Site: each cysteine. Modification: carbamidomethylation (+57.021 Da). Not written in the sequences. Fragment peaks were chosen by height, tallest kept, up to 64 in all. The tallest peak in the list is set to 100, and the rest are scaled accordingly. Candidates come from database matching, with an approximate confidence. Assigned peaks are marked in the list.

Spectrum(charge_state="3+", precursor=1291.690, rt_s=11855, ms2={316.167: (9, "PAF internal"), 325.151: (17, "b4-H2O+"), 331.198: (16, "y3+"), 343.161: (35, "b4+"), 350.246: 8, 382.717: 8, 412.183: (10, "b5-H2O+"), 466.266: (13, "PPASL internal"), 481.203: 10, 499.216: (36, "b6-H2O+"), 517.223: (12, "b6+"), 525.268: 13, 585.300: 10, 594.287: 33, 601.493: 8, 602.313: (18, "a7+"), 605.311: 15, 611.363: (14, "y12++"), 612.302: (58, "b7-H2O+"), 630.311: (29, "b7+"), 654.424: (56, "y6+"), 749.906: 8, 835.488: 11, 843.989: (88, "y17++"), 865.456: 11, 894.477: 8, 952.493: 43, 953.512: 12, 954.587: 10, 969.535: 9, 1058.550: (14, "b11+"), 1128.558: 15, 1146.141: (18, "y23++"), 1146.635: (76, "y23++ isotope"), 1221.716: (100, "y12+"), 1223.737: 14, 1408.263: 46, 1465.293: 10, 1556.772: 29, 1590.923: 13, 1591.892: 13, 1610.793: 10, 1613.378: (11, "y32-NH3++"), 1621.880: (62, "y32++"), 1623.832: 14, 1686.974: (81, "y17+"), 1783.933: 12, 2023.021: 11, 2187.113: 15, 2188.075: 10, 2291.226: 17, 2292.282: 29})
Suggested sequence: SPASSSLPAFLPTTHSPPGPQQPPASLPGLTAQPLLSPK with an M+1 precursor [45%]; alternatively SPASSSLPAFLPTTHSPPGPQQ[Deamidated]PPASLPGLTAQPLLSPK [5%]; alternatively SPASSSLPAFLPTTHSPPGPQ[Deamidated]QPPASLPGLTAQPLLSPK [5%]

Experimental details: Biological source: Homo sapiens. Sample details: material: saphenous vein tissue; clinical group: varicose vein; extract: 4 M guanidine hydrochloride extract. The digesting enzyme was trypsin. The spectra were recorded with HCD fragmentation.